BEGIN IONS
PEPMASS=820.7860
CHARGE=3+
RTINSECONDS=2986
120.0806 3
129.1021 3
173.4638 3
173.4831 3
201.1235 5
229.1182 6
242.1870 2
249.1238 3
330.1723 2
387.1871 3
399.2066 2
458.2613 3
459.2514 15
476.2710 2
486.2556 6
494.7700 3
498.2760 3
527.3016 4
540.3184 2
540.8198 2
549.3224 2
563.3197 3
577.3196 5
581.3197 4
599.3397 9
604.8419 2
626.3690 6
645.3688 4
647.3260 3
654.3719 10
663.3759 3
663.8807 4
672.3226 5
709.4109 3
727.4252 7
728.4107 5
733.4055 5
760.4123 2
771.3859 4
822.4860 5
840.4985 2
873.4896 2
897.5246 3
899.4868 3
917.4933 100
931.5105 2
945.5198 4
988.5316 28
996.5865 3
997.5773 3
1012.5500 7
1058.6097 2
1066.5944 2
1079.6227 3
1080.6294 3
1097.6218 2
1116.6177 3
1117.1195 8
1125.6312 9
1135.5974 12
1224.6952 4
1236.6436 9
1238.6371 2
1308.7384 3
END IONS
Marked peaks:
| m/z | ion |
|---|---|
| 120.0806 | imm(F) |
| 129.1021 | y1-H2O |
| 201.1235 | a2 |
| 229.1182 | b2 |
| 242.1870 | int IK |
| 249.1238 | int TF |
| 387.1871 | b4 |
| 399.2066 | int PGMI |
| 458.2613 | y4-H2O |
| 459.2514 | y9^2+ |
| 476.2710 | y4 |
| 486.2556 | b5 |
| 494.7700 | y10^2+ |
| 498.2760 | int PGMIV |
| 563.3197 | b11^2+ |
| 577.3196 | y5 |
| 599.3397 | b6 |
| 654.3719 | b13-H2O^2+ |
| 663.3759 | b13^2+ |
| 663.8807 | b13^2+ iso1 |
| 733.4055 | y7 |
| 899.4868 | y9-H2O |
| 917.4933 | y9 |
| 931.5105 | y18^2+ |
| 988.5316 | y10 |
| 1012.5500 | b10 |
| 1116.6177 | y22^2+ |
| 1125.6312 | b11 |
| 1135.5974 | y11 |
| 1224.6952 | b12 |
| 1236.6436 | y12 |
Ranked matches:
1. VETGVIKPGMIVTFAPSGVTTEVK | 0.99
Modified residues: none
Formula: C111H186N26O34S
Monoisotopic mass: 2459.3345 Da
Mass error: +0.7 ppm
Share of listed intensity explained: 72%

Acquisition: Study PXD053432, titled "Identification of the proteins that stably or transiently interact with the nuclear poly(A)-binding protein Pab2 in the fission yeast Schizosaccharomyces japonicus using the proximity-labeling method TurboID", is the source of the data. Sample origin: Schizosaccharomyces japonicus. The study asks which proteins stably or transiently associate with the nuclear poly(A)-binding protein Pab2 in fission yeast Schizosaccharomyces japonicus, as part of work on Pab2's role in centromeric heterochromatin. Biotinylated proteins from a strain expressing Pab2-TurboID were compared with those from the untagged parental strain. Cells lysed in RIPA buffer; biotinylated proteins captured on streptavidin beads, trypsin-digested, desalted on SOLAµ plates; label-free nanoLC-MS/MS (Easy-nLC 1200, 60-min C18 gradient) on Orbitrap Fusion; MaxQuant search. Cleavage enzyme: trypsin. The fragmentation method was HCD, and the measurements were made on Orbitrap Fusion.